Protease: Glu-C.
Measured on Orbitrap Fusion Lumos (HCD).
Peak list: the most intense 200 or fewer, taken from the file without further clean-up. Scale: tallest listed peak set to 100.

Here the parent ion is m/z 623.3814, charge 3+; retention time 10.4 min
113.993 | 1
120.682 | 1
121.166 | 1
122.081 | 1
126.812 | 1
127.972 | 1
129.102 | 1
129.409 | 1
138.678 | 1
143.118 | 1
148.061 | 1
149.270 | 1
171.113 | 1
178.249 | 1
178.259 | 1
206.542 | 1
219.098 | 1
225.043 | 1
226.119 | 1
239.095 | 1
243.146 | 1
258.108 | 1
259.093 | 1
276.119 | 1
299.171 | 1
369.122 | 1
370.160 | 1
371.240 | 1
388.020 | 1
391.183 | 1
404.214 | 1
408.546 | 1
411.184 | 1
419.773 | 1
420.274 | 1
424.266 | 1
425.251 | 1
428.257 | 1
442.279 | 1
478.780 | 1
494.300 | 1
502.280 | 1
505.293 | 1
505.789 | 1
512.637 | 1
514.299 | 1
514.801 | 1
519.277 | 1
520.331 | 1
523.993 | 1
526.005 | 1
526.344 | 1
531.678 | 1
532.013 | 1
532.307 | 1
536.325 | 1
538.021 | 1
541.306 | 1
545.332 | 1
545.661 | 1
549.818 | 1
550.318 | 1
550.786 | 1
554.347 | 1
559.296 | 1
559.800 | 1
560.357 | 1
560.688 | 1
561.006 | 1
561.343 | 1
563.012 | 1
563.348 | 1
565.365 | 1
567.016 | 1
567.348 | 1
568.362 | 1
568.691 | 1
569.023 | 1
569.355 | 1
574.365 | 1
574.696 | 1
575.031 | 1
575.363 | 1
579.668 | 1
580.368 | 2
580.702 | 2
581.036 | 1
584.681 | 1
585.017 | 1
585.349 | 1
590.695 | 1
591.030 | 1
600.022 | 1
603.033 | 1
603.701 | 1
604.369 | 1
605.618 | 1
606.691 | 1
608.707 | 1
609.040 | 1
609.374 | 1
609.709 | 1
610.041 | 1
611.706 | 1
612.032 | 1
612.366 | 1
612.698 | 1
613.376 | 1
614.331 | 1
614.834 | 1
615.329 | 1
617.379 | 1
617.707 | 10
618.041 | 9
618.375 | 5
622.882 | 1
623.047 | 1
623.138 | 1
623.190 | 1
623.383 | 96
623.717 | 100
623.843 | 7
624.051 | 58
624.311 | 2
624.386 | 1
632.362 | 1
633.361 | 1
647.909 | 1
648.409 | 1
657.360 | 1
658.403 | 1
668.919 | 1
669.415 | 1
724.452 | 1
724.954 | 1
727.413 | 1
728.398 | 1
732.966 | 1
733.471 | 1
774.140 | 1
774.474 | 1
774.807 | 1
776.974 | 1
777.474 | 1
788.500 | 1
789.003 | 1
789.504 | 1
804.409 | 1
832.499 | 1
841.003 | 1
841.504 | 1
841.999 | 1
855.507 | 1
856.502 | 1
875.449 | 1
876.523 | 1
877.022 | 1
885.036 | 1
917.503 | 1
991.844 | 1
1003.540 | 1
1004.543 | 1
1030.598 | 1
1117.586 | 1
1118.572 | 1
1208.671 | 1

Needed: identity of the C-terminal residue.
Residue: glutamate (E).

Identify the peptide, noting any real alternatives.
1. VAQVRKRITQRKKQE: firm

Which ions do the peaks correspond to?
a2+: 143.118
y1+: 148.061
b2+: 171.113
y2-H2O+: 258.108
y2-NH3+: 259.093
y2+: 276.119
b3+: 299.171
int RIT: 371.240
y3+: 404.214
b7++: 419.773
b7++ iso1: 420.274
y4-H2O+: 514.299
y12+++: 523.993
a5+: 526.344
y4+: 532.307
b5-H2O+: 536.325
b5+: 554.347
precursor-H2O+++: 617.379
precursor-NH3+++: 617.707
precursor-NH3+++ iso1: 618.041
precursor-NH3+++ iso2: 618.375
precursor+++: 623.383
precursor+++ iso1: 623.717
precursor+++ iso2: 624.051
precursor+++ iso3: 624.386
b11++: 668.919
b11++ iso1: 669.415
b12-NH3++: 724.452
b12-NH3++ iso1: 724.954
b12++: 732.966
b12++ iso1: 733.471
y12-NH3++: 776.974
y12-NH3++ iso1: 777.474
b13-NH3++: 788.500
b13-NH3++ iso1: 789.003
b13-NH3++ iso2: 789.504
y13-NH3++: 841.003
y13-NH3++ iso1: 841.504
y13-NH3++ iso2: 841.999
y14-NH3++: 876.523
y14-NH3++ iso1: 877.022
y14++: 885.036
y8+: 1030.598